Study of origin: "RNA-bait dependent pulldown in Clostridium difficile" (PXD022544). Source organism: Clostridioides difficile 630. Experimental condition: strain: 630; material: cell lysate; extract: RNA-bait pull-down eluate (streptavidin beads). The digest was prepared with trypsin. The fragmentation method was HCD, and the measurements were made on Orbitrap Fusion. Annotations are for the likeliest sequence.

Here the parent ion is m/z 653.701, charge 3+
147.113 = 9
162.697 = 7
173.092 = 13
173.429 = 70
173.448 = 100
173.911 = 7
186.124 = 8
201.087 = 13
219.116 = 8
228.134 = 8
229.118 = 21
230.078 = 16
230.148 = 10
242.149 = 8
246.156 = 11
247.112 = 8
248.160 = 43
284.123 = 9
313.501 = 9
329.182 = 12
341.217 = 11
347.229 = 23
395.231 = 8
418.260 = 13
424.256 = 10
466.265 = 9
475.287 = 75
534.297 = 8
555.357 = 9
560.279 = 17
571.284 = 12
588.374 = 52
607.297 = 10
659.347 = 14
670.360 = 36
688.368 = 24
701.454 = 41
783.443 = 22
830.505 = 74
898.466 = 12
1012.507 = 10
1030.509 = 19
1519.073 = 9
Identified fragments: y1 (147.11), y2 (248.16), y3 (347.23), y5 (475.29), y6 (588.37), y7 (701.45), y8 (830.51), b2 (201.09), b6 (688.37), y2-H2O (230.15), b4-H2O (424.26), b5-H2O (571.28), b6-H2O (670.36), b7-H2O (783.44), b8-H2O (898.47), b9-H2O (1012.51), a2 (173.09), internal M(+15.99)V-CO (219.12), internal GAV (228.13), internal ID (229.12), internal DN (230.08), internal LGA (242.15), internal M(+15.99)V (247.11), internal GAVT (329.18), internal LGAV (341.22)
Peptide: EAIKM(+15.99)VIDNVELLGAVTK
Estimated confidence: very high, 99%
Modifications: oxidation on M5
Explained intensity: 63%
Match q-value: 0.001
Protein: Stage 0 sporulation protein A homolog (spo0A, Q18B74)
Precursor neutral mass: 1958.081 Da